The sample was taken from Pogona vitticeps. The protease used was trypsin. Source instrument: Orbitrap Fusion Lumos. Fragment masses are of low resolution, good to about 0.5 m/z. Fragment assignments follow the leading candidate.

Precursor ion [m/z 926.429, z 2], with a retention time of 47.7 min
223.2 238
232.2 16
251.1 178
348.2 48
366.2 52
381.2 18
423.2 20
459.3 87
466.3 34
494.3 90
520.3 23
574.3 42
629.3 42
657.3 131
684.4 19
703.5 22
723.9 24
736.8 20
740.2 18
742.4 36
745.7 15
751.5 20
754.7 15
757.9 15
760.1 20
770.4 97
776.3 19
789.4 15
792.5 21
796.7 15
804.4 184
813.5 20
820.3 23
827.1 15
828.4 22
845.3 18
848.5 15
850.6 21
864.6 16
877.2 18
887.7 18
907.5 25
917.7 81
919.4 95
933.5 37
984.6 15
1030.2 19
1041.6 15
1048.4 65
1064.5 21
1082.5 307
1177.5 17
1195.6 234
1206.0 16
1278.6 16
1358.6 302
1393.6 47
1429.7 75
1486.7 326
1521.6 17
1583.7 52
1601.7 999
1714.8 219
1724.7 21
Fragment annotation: 223.2 a2+, 232.2 y2+, 251.1 b2+, 348.2 b3-H2O+, 366.2 b3+, 423.2 b4+, 459.3 y4+, 466.3 a5+, 494.3 b5+, 574.3 y5+, 629.3 a6+, 657.3 b6+, 703.5 y6+, 742.4 a7+, 770.4 b7+, 792.5 y14-H2O++, 804.4 y7+, 917.7 parent-H2O++, 919.4 y8+, 933.5 b8+, 1048.4 b9+, 1064.5 y9-H2O+, 1082.5 y9+, 1177.5 y10-H2O+, 1195.6 y10+, 1278.6 b11+, 1358.6 y11+, 1393.6 b12+, 1429.7 y12+, 1486.7 y13+, 1521.6 b13+, 1583.7 y14-H2O+, 1601.7 y14+, 1714.8 y15+
Candidates:
#1 HIDGAYIYDTEDQVGR (0.50)
#2 HIDGAYLYDTEDQVGR (0.50)